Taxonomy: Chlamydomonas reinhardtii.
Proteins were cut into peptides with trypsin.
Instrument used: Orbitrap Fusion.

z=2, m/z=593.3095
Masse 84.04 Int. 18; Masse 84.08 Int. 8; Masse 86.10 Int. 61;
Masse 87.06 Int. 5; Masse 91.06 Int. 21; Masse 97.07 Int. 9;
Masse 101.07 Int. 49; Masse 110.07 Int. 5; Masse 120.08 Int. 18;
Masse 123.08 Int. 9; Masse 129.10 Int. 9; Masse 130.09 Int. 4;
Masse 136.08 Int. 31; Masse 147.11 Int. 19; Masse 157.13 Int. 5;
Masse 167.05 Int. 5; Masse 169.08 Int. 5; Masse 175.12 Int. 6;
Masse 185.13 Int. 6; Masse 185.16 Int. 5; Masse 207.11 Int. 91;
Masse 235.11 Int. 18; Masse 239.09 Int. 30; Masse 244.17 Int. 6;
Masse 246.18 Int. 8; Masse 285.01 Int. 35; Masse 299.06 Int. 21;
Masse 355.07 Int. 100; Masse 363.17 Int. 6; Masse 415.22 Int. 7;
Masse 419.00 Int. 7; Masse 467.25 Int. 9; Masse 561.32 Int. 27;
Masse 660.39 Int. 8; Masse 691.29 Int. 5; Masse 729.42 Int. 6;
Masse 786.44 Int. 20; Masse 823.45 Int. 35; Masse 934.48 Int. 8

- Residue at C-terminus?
  That is lysine (K).

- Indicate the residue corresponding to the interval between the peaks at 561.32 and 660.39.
  Gap: 99.07 | Match: valine (V) | Residue mass: 99.07

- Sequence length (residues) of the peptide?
  Residue count: 10.

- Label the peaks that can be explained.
  147.11 → y1
246.18 → y2
561.32 → y5
660.39 → y6
823.45 → y7
235.11 → b2
363.17 → b3
129.10 → y1-H2O
130.09 → y1-NH3
934.48 → y8-NH3
467.25 → y8-H2O^2
207.11 → a2
415.22 → int VSDL
84.04 → immonium Q-NH3
84.08 → immonium K-NH3
86.10 → immonium L/I
101.07 → immonium Q
120.08 → immonium F
136.08 → immonium Y

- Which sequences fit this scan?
  SFQYVSDLVK 0.99

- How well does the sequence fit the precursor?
  The error is -2.8 ppm, given a calculated m/z of 593.3111.

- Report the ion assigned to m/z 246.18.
  m/z 246.18 = y2; the last 2 residues (VK), charge 1+.

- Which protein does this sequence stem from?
  UDP-glucuronate decarboxylase (CHLRE_03g169400v5, A8IEW6), residues 228 to 237.